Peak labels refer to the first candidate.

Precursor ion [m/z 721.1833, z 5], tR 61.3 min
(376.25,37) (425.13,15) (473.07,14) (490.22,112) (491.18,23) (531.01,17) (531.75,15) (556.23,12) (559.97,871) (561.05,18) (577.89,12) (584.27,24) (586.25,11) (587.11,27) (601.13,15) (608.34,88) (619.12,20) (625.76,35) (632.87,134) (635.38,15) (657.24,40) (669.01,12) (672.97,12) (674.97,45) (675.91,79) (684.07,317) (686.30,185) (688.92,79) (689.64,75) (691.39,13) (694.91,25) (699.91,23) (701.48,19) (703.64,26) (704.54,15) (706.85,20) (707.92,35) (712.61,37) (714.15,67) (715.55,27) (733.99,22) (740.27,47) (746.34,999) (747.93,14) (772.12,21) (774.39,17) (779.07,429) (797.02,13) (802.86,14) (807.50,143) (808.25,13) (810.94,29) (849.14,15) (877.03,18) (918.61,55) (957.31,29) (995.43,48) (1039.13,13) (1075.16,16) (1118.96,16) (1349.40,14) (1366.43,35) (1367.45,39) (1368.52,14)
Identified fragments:
ion	m/z
y1 +K(tmt)	376.25
y2 +N	490.22
y10	1366.43
y10 2+	684.07
b2 +(tmt)-K(tmt)V	686.30
b12 3+	746.34
y2 M+1	491.18
Suggested sequence: (tmt)-K(tmt)VIQWC(cam)THHK(tmt)DDPPPPEDDENK(tmt)
Confidence: 99%
Not ruled out: none close
Elemental formula: C148[13C]16H253N37[15N]4O47S
Calculated monoisotopic mass: 3600.8806 Da
Explained intensity: 36%
Backbone bonds with an ion: 4 of 21
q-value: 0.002
Protein's organism: Mus musculus
Precursor neutral mass: 3600.880 Da
Order taken from the database: K1-V2, I3-D12, P13-E20

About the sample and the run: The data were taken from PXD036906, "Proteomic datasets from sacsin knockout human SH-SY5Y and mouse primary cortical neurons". Taxon: Mus musculus. Protease for the digest: trypsin. Precursor fragmentation: CID. Fragment tolerance: 0.5 m/z.